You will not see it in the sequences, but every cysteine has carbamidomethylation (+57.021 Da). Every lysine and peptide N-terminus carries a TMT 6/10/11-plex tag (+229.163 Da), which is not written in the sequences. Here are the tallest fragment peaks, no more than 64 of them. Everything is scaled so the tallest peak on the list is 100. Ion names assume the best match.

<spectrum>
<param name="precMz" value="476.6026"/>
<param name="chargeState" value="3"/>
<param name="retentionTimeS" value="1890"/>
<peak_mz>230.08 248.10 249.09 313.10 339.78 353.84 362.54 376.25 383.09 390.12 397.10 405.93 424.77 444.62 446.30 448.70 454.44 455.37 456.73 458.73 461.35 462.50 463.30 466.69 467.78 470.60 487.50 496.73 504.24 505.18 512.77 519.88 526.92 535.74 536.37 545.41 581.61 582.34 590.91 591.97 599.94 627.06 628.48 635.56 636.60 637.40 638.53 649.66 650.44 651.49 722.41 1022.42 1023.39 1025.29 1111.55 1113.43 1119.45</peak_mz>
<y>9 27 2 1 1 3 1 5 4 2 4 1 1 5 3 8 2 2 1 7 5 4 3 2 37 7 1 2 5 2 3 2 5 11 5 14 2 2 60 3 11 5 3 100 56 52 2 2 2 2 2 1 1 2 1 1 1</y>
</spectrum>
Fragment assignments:
m/z 376.25: y1
m/z 504.24: y2
m/z 635.56: y3
m/z 353.84: y4++
m/z 467.78: y6++
m/z 248.10: b2++
m/z 526.92: b7++
m/z 458.73: y6-H2O++
m/z 470.60: prec-H2O+++
m/z 505.18: y2 13C
Best candidate: YTIDAMQK
Confidence: 0.90
Lower-ranked matches: nothing close
Modified residues: only the fixed ones
Molecular formula: C58[13C]8H108N12[15N]2O18S
Precursor error: -2.5 ppm
Protein: Ubiquitin carboxyl-terminal hydrolase 36 (Usp36, B1AQJ2)
Stretches of unproven order: Y1-T2, I3-D4

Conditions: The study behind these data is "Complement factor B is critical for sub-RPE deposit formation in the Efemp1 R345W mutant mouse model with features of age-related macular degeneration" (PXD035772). Source species: Mus musculus. Protease used: trypsin. The fragmentation method was CID, and the measurements were made on Orbitrap Fusion Lumos. Fragment m/z values are accurate only to about 0.5.